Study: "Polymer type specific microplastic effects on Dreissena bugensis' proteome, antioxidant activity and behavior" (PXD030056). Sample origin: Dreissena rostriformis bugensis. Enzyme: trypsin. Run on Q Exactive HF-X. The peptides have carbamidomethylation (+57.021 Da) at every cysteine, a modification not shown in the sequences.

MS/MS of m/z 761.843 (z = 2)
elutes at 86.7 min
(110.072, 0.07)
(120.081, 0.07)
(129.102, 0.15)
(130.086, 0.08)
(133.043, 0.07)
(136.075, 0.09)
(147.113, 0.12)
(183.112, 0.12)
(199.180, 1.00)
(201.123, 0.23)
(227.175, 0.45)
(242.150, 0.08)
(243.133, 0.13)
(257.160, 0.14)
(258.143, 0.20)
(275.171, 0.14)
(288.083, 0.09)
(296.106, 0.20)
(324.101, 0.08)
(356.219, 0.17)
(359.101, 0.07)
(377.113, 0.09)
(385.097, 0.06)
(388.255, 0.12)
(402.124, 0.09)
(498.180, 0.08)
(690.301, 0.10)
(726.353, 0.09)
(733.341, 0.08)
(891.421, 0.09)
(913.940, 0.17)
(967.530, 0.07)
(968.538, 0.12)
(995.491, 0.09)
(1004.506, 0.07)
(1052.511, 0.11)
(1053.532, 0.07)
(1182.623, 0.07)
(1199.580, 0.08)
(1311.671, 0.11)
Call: CSEAALALEEMNGK - 90%
Chemical formula: C61H103N17O24S2
Monoisotopic mass: 1521.6803 Da
Bonds covered: 4 of 13
Source protein: RRM domain-containing protein (DPMN_064743, A0A9D4CCS4)
Neutral mass: 1521.671 Da
Residues the ladder does not order: C1-E3, A7-G13
Matched peaks: y1-H2O 129.102, y1-NH3 130.086, a1 133.043, y1 147.113, b3-H2O 359.101, b3 377.113, y8 891.421, y9 1004.506
Apparently also in the isolation window: CYFGPATPYQYR, charge 2, m/z 761.84; its peaks: b2 324.101, y5 726.353, y8 995.491, y9 1052.511, y10 1199.580